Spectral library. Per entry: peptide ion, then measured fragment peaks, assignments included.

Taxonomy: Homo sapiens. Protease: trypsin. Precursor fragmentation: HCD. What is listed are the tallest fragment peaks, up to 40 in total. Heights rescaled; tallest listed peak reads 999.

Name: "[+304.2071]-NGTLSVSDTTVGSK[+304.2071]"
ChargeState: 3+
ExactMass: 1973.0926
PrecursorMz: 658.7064
peak_mz: [159.113, 173.128, 185.092, 187.108, 202.082, 256.129, 285.119, 286.103, 305.215, 369.140, 380.221, 380.713, 389.226, 389.718, 420.243, 430.248, 451.322, 538.354, 560.302, 577.318, 578.312, 581.308, 595.375, 631.831, 690.412, 691.397, 694.443, 759.433, 760.419, 777.442, 778.428, 795.492, 858.501, 859.487, 876.512, 877.498, 946.519, 963.546, 964.530, 1078.571]
y: [65, 78, 90, 64, 46, 51, 51, 47, 53, 48, 114, 142, 51, 58, 110, 65, 229, 242, 45, 81, 176, 54, 999, 45, 146, 242, 310, 194, 349, 200, 333, 119, 59, 143, 103, 208, 77, 49, 117, 108]
ion: ["internal SV-CO", null, null, "internal SV", null, null, null, null, "tag ion", null, null, null, null, null, null, null, "y1", "y2", "b3-NH3", null, null, null, "y3", null, "b4", null, "y4", "b5-H2O", "b5-NH3", "b5", "y13++", "y5", "b6-H2O", "b6-NH3", "b6", null, "b7-NH3", "b7", null, "b8"]
How sure: 0.99

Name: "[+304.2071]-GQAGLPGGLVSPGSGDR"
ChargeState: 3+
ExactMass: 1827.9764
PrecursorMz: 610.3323
peak_mz: [136.103, 143.282, 155.081, 157.098, 175.119, 212.103, 227.759, 230.171, 281.169, 297.192, 305.215, 309.682, 325.187, 376.252, 388.289, 392.249, 424.256, 463.287, 478.584, 490.295, 491.222, 515.640, 549.783, 561.333, 581.718, 582.359, 588.272, 612.303, 618.355, 675.303, 700.570, 703.444, 705.412, 731.438, 774.373, 785.369, 887.458, 944.481, 1001.498, 1098.556]
y: [74, 79, 132, 69, 314, 583, 142, 88, 99, 343, 123, 78, 270, 111, 91, 79, 81, 222, 67, 208, 72, 66, 151, 267, 67, 228, 328, 74, 999, 699, 74, 362, 115, 777, 291, 100, 121, 108, 279, 400]
ion: [null, null, "internal PG", null, "y1", "internal PGG", null, null, null, null, "tag ion", null, "internal GLPG", null, null, null, "internal PGGLV", null, null, "b2", "y5", null, "y12++", "b3", null, null, "y6", null, "b4", "y7", null, "a5", null, "b5", "y8", null, "y9", "y10", "y11", "y12"]
How sure: 0.99

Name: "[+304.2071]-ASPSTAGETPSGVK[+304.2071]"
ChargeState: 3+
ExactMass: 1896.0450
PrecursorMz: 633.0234
peak_mz: [157.097, 167.081, 185.092, 187.071, 213.087, 224.102, 230.171, 242.113, 288.118, 305.215, 313.186, 356.701, 365.707, 376.253, 378.222, 392.220, 396.252, 401.225, 420.731, 445.274, 451.321, 463.284, 550.389, 562.352, 607.410, 629.358, 647.368, 676.432, 694.442, 704.423, 720.421, 730.405, 748.415, 791.495, 801.442, 819.452, 876.474, 977.522, 1005.516, 1106.564]
y: [185, 91, 218, 215, 134, 107, 99, 175, 112, 99, 123, 350, 257, 302, 87, 88, 339, 212, 102, 131, 922, 770, 192, 247, 543, 249, 313, 81, 726, 99, 79, 326, 387, 999, 88, 322, 327, 90, 303, 121]
ion: ["internal GV", "internal SP-H2O", "internal SP", "internal GE", null, "internal PSG-H2O", null, "internal PSG", "internal GET", "tag ion", null, null, null, "b1", null, null, "y5++", null, null, "b2-H2O", "y1", "b2", "y2", null, "y3", "b4-H2O", "b4", "y4-H2O", "y4", null, "a5", "b5-H2O", "b5", "y5", "b6-H2O", "b6", "b7", "a8", "b8", "b9"]
How sure: 0.99